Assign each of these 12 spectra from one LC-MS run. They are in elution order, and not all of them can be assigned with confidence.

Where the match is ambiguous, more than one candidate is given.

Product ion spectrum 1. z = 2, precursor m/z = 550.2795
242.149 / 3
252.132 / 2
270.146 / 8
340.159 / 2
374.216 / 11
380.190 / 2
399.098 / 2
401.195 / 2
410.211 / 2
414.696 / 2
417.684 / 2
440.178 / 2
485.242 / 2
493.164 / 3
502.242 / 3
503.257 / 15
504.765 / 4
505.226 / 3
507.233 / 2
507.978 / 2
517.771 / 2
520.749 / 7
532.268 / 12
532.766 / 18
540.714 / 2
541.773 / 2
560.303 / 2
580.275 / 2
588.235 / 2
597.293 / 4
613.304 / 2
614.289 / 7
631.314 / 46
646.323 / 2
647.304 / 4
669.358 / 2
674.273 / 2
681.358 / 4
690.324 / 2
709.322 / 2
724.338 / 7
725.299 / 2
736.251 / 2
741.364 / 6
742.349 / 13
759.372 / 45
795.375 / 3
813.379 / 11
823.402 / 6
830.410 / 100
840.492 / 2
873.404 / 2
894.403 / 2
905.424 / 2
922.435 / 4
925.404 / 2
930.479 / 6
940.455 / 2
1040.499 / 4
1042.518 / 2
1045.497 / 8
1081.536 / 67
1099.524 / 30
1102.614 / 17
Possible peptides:
1. [Acetyl]-QVAQQEAQR (very likely)
Calculated monoisotopic mass: 1098.5418 Da
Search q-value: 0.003
Assignments:
- a2, 242.149
- y4^2, 252.132
- b2, 270.146
- y3, 374.216
- y6^2, 380.190
- y4-H2O, 485.242
- y4, 503.257
- b5-NH3, 580.275
- b5, 597.293
- y5-H2O, 613.304
- y5-NH3, 614.289
- y5, 631.314
- y6-H2O, 741.364
- y6-NH3, 742.349
- y6, 759.372
- y7-NH3, 813.379
- y7, 830.410

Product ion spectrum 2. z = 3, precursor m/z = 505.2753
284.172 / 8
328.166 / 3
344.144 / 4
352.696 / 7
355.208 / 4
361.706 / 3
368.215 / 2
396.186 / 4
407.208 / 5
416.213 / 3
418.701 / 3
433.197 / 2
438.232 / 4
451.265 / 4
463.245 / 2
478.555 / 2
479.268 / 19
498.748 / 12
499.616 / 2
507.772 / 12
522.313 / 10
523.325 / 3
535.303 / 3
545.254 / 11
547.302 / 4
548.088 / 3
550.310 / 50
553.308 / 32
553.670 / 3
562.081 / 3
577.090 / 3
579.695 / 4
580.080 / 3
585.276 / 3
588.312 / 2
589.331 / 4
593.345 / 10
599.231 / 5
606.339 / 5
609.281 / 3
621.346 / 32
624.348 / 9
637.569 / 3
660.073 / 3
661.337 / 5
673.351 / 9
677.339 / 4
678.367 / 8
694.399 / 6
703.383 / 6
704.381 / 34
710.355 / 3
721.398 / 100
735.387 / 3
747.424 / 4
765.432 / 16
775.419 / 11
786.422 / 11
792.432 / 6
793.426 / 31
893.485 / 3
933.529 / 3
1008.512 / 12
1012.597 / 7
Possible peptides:
1. [Delta:H(2)C(2)]-RGAPAAATAPAPTAHK (likely)
Assignments:
- y2, 284.172
- b8-H2O^2, 352.696
- y3, 355.208
- b8^2, 361.706
- y9-H2O^2, 438.232
- b5, 479.268
- a6, 522.313
- y5-H2O, 535.303
- b6, 550.310
- y5, 553.308
- y6-H2O, 606.339
- b7, 621.346
- y6, 624.348
- y7-H2O, 703.383
- b8-H2O, 704.381
- y7, 721.398
- a9, 765.432
- b9-H2O, 775.419
- y8, 792.432
- b9, 793.426
- y9, 893.485

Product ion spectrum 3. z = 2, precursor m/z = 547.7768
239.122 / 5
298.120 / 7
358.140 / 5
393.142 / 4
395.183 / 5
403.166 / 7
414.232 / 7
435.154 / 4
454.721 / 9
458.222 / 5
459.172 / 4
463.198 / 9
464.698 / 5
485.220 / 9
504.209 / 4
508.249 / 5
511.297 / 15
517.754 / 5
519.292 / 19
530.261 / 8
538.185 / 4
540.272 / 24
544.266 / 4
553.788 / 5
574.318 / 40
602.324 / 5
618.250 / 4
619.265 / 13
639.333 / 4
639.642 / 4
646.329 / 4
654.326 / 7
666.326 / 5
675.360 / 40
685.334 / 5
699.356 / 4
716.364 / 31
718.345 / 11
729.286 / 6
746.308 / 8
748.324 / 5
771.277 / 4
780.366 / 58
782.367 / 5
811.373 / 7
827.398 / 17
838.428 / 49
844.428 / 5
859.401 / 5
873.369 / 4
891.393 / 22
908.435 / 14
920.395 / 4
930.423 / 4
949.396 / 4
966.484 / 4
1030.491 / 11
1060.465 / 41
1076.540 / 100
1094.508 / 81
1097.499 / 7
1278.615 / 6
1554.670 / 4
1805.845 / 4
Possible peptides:
1. QQYTN[Deamidated]QLAK (toss-up)
2. QQYTNQ[Deamidated]LAK (toss-up)
Localization is not certain.
Assignments (top candidate):
- b3-NH3, 403.166
- b4-NH3, 504.209
- y5, 574.318
- b5-H2O, 618.250
- y6, 675.360
- b6-H2O, 746.308
- y7, 838.428
- b7-H2O, 859.401
- b8-H2O, 930.423
- y8, 966.484

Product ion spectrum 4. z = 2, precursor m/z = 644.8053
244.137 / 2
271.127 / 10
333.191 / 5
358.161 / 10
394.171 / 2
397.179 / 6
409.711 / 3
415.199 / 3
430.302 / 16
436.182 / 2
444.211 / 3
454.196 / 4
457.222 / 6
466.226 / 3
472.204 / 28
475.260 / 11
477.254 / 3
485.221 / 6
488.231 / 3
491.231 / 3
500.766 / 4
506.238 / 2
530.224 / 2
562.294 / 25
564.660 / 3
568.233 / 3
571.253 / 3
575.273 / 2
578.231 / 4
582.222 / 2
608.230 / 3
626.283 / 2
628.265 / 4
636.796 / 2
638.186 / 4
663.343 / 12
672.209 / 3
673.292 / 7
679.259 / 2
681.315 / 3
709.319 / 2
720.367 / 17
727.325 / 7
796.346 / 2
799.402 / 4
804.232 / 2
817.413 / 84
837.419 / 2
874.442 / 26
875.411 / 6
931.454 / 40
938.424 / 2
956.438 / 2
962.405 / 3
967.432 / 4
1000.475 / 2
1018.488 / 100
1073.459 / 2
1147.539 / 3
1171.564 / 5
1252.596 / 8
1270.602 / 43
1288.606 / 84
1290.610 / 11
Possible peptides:
1. [Acetyl]-VESGGPGTSAASAR (very likely)
Calculated monoisotopic mass: 1287.6055 Da
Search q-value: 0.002
Assignments:
- b2, 271.127
- y3, 333.191
- b3, 358.161
- b4-H2O, 397.179
- a5, 444.211
- b5-H2O, 454.196
- y11-H2O^2, 457.222
- y11^2, 466.226
- b5, 472.204
- y5, 475.260
- y6, 562.294
- b7, 626.283
- y7, 663.343
- b8-H2O, 709.319
- y8, 720.367
- b8, 727.325
- b9-H2O, 796.346
- y9-H2O, 799.402
- y9, 817.413
- y10, 874.442
- y11, 931.454
- b11-H2O, 938.424
- b11, 956.438
- y12-H2O, 1000.475
- y12, 1018.488
- y13, 1147.539
- parent, 1288.606

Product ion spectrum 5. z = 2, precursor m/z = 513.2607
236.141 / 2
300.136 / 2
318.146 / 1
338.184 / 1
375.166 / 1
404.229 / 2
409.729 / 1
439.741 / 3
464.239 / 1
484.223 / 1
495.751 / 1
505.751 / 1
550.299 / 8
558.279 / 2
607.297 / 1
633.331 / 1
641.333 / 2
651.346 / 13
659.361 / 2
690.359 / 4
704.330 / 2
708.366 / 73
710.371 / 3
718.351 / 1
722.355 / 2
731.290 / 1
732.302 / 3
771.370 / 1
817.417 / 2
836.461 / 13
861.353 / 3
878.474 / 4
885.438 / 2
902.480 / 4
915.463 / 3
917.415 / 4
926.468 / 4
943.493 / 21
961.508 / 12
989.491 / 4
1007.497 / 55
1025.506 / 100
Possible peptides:
1. [Acetyl]-M[Oxidation]KGTFVER (very likely)
Calculated monoisotopic mass: 1024.5012 Da
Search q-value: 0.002
Assignments:
- b2-H2O, 300.136
- b2, 318.146
- b3, 375.166
- y7-H2O^2, 409.729
- y4, 550.299
- y5-H2O, 633.331
- y5, 651.346
- y6-H2O, 690.359
- b6-H2O, 704.330
- y6, 708.366
- b6, 722.355
- y7, 836.461
- parent, 1025.506

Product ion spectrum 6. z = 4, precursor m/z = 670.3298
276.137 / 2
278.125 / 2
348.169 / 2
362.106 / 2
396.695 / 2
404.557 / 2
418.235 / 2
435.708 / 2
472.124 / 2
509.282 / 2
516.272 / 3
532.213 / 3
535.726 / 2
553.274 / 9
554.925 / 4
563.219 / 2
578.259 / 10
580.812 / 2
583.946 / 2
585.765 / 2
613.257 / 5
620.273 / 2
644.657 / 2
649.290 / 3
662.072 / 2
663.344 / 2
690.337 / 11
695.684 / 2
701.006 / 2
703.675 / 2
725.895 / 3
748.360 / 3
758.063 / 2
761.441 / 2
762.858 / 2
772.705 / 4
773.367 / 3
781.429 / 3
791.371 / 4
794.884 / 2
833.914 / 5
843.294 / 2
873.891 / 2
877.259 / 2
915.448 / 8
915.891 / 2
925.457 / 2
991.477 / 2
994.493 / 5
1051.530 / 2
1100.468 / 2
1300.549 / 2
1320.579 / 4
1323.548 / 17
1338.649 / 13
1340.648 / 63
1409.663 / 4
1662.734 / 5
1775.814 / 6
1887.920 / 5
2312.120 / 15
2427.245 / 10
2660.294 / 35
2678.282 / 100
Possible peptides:
1. HDIPDLGTM[Dioxidation]SEAKPHLITHGFSSR (toss-up)
Assignments:
- b3-H2O, 348.169
- y9^2, 509.282
- y5, 553.274
- b5, 578.259
- y6, 690.337
- y13^2, 725.895
- b7, 748.360
- b14^2, 762.858
- y7-H2O, 773.367
- y14-H2O^2, 781.429
- y7, 791.371
- y16^2, 915.448
- y18^2, 994.493
- b13-H2O, 1409.663
- b17, 1887.920
- b21-H2O, 2312.120

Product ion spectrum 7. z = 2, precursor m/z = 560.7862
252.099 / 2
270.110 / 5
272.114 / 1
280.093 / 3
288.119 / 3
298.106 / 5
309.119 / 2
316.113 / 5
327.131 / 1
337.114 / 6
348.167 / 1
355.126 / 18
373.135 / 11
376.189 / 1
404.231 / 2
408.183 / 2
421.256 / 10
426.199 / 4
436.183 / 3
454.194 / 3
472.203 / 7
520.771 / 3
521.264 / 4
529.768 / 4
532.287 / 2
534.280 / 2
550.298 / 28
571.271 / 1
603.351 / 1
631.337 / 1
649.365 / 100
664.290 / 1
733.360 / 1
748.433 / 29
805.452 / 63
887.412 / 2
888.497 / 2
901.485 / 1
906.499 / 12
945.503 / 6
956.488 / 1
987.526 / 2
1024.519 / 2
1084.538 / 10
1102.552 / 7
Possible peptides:
1. [Acetyl]-DGTGVVEFVR (very likely)
Calculated monoisotopic mass: 1119.5560 Da
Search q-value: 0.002
Assignments:
- a3, 288.119
- b3-H2O, 298.106
- b3, 316.113
- b4-H2O, 355.126
- b4, 373.135
- int(VEF), 376.189
- y3-NH3, 404.231
- y3, 421.256
- b5-H2O, 454.194
- b5, 472.203
- y4-H2O, 532.287
- y4, 550.298
- b6, 571.271
- y5, 649.365
- y6, 748.433
- y7, 805.452
- y8-H2O, 888.497
- y8, 906.499

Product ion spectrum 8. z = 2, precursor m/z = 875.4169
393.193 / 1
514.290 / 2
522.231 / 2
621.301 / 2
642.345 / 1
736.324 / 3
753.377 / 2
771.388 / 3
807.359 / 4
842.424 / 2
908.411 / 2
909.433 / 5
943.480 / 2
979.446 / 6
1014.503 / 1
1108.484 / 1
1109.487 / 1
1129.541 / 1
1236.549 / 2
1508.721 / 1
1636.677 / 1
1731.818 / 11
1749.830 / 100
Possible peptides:
1. LGTLEQEATADVEW[Dioxidation]R (very likely)
Calculated monoisotopic mass: 1748.8217 Da
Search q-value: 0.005
Assignments:
- y2, 393.193
- b5, 514.290
- y3, 522.231
- y4, 621.301
- b6, 642.345
- y5, 736.324
- b7-H2O, 753.377
- b7, 771.388
- y6, 807.359
- b8, 842.424
- y7, 908.411
- b9, 943.480
- y8, 979.446
- b10, 1014.503
- y9, 1108.484
- y9 isotope, 1109.487
- b11, 1129.541
- y10, 1236.549
- parent, 1749.830

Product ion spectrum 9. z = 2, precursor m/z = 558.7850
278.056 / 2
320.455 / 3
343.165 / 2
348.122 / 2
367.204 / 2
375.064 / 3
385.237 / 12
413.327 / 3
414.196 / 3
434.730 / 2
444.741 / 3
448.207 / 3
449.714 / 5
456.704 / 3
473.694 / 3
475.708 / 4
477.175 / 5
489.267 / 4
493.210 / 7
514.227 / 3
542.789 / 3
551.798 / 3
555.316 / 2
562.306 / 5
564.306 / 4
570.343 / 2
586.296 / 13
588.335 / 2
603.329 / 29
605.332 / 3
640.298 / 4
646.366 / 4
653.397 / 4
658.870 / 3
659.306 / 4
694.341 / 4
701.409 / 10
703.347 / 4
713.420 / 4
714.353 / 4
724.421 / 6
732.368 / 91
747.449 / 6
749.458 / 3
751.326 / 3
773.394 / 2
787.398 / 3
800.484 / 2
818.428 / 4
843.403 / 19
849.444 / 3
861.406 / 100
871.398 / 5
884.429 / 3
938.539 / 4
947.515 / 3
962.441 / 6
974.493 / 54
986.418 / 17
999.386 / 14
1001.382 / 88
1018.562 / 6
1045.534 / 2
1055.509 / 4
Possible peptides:
1. AALEEW[Dioxidation]LPR (very likely)
Calculated monoisotopic mass: 1115.5611 Da
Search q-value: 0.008
Assignments:
- int(EW[Dioxidation]), 348.122
- y4-NH3, 586.296
- y4, 603.329
- y5-H2O, 714.353
- y5, 732.368
- y6-H2O, 843.403
- y6, 861.406
- y7, 974.493
- y8, 1045.534

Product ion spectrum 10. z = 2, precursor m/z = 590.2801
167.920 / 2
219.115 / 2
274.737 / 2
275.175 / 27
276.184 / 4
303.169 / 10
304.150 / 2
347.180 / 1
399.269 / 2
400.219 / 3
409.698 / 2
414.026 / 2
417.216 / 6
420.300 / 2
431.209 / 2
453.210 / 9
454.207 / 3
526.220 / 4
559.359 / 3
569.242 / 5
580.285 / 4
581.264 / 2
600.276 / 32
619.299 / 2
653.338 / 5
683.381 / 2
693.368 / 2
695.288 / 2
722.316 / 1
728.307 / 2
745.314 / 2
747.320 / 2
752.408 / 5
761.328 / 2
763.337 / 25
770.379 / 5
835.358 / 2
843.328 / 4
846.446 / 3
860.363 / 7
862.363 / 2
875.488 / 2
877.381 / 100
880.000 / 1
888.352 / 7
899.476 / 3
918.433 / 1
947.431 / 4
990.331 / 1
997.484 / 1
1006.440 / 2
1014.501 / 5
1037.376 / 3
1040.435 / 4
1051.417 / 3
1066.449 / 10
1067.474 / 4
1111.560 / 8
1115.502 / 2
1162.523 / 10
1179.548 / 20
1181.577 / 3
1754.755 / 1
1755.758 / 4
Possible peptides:
1. [Delta:H(2)C(2)]-LYNYFYDR (likely)
Assignments:
- a2, 275.175
- b2, 303.169
- b3, 417.216
- y3, 453.210
- b4, 580.285
- parent-H2O^2, 581.264
- y4, 600.276
- y5, 763.337
- y6-NH3, 860.363
- y6, 877.381
- y7, 1040.435
- parent, 1179.548

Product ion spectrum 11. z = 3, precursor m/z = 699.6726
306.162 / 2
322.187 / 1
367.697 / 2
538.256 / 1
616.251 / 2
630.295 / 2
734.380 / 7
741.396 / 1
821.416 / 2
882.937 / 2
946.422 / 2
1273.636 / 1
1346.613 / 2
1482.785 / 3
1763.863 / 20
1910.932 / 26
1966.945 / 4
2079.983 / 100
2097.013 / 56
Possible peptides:
1. WFN[Ammonia-loss]GQPIHAELSPVTDFR (long shot)
Assignments:
- a2, 306.162
- y2, 322.187
- y6^2, 367.697
- y4, 538.256
- b5, 616.251
- b11-NH3^2, 630.295
- y6, 734.380
- y13^2, 741.396
- y7, 821.416
- b8-NH3, 946.422
- b12-NH3, 1346.613
- y16, 1763.863
- y17, 1910.932
- parent, 2097.013

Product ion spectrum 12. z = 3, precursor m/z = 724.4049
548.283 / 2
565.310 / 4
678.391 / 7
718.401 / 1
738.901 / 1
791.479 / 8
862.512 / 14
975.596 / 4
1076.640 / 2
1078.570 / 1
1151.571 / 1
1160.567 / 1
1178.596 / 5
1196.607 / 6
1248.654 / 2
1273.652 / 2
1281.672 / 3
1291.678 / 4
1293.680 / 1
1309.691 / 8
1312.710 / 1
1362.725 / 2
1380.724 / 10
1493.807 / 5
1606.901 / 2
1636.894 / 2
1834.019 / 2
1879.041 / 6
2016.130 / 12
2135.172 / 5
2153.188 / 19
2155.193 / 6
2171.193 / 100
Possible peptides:
1. [Acetyl]-LHNKPTFSQTIALLNIYR (very likely)
Calculated monoisotopic mass: 2170.1899 Da
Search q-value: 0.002
Assignments:
- b9^2, 548.283
- y4, 565.310
- y5, 678.391
- parent-H2O^3, 718.401
- b13-NH3^2, 738.901
- y6, 791.479
- y7, 862.512
- y8, 975.596
- y9, 1076.640
- b10-H2O, 1178.596
- b10, 1196.607
- b11-H2O, 1291.678
- b11, 1309.691
- b12-H2O, 1362.725
- b12, 1380.724
- b13, 1493.807
- b14, 1606.901
- y14, 1636.894
- b16, 1834.019
- y16, 1879.041
- parent, 2171.193

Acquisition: Organisms in this study: Caenorhabditis elegans and Homo sapiens. The sample: strain: Flp-In T-REx 293 (HEK293-derived). The enzyme used for digestion was trypsin. What were the spectra measured on? timsTOF Pro.